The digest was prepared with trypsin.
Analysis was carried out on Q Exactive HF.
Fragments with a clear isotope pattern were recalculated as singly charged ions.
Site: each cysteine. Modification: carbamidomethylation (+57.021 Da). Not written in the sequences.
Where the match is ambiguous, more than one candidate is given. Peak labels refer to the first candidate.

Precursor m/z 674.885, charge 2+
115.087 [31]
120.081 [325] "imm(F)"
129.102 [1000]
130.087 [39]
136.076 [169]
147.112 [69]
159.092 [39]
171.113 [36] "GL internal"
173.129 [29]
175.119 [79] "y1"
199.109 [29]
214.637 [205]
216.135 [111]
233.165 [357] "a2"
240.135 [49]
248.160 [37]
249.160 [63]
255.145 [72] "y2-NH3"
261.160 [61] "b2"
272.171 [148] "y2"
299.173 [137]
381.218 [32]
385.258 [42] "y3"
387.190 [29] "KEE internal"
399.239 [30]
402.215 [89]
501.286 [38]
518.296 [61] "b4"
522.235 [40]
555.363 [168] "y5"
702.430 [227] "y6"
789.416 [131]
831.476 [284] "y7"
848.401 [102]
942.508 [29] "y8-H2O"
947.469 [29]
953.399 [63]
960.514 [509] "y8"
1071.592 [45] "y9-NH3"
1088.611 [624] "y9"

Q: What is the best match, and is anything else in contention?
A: FIKEEFGLIPR
Conf.: very high
Also possible: nothing close

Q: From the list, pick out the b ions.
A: b2 and b4.